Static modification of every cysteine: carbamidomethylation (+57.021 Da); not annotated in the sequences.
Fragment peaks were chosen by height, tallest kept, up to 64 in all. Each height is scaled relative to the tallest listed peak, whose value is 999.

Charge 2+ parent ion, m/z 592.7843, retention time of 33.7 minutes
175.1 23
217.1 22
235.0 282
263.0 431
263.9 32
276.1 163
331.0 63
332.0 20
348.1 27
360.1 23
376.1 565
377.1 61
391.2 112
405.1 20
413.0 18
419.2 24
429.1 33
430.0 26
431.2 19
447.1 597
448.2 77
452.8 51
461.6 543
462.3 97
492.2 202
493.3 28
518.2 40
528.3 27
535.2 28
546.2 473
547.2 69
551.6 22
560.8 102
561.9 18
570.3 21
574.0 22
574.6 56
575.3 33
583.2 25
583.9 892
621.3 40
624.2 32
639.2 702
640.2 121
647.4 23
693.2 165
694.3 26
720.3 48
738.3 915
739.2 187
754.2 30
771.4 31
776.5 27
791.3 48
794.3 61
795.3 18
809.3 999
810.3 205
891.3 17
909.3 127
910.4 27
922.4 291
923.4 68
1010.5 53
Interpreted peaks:
175.1: y1 +R
276.1: y2 +T
391.2: y3 +D
492.2: y4 +T
639.2: y5 +M[+15.9949]
738.3: y6 +V
809.3: y7 +A
922.4: y8 +L
461.6: y8 2+
535.2: y9 2+ +F
263.0: b2 +DF
376.1: b3 +L
447.1: b4 +A
546.2: b5 +V
693.2: b6 +M[+15.9949]
794.3: b7 +T
909.3: b8 +D
1010.5: b9 +T
720.3: y6-H2O
791.3: y7-H2O
429.1: b4-H2O
528.3: b5-H2O
891.3: b8-H2O
235.0: a2
348.1: a3
419.2: a4
518.2: a5
583.9: parent-H2O 2+
377.1: b3 isotope
448.2: b4 isotope
493.3: y4 isotope
547.2: b5 isotope
640.2: y5 isotope
694.3: b6 isotope
739.2: y6 isotope
795.3: b7 isotope
810.3: y7 isotope
910.4: b8 isotope
923.4: y8 isotope
Peptide call: DFLAVM[+15.9949]TDTR (secure)
PTMs: oxidation on M6
Formula: C50H81N13O18S
Calculated monoisotopic mass: 1183.5543 Da
Explained intensity: 91%
Precursor neutral mass: 1183.554 Da

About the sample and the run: Recorded for this sample: run type: standard; material: synthetic tryptic peptide pool. Which instrument and fragmentation? Orbitrap Fusion ETD and CID. Fragment tolerance: 0.5 m/z. Source: synthetic peptides.